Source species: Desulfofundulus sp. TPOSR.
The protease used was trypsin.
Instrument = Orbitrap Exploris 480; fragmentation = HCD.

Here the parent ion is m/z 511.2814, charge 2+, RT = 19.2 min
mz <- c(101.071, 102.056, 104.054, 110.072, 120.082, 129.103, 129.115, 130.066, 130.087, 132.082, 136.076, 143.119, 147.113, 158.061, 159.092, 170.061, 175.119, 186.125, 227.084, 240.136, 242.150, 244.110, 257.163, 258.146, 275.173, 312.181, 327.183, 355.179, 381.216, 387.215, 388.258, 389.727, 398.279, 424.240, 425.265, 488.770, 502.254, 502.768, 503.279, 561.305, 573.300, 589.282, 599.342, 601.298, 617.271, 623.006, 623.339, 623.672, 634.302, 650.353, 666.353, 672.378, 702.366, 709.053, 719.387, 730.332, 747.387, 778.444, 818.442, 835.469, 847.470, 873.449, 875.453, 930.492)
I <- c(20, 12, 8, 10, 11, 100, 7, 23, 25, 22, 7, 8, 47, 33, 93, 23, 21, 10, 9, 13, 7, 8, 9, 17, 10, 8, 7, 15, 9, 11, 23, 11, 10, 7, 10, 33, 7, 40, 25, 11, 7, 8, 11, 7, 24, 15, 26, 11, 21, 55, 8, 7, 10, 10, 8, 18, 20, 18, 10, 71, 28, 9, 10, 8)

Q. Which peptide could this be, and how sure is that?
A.
#1 WGKFDIQK (confidence 0.99)

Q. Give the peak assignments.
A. y1 +K (147.11), y2 +Q (275.17), y3 +I (388.26), y4 +D (503.28), y5 +F (650.35), y6 +K (778.44), y6++ (389.73), y7 +G (835.47), b2 +WG (244.11), b5 +KFD (634.30), b6 +I (747.39), b7 +Q (875.45), y1-H2O (129.10), y1-NH3 (130.09), y2-H2O (257.16), y2-NH3 (258.15), y6-NH3++ (381.22), y7-NH3 (818.44), b3-NH3 (355.18), b4-NH3 (502.25), b5-NH3 (617.27), a6 (719.39), precursor-NH3++ (502.77), int GK (186.13), int IQ (242.15), immonium Q (101.07), immonium F (120.08), immonium W (159.09)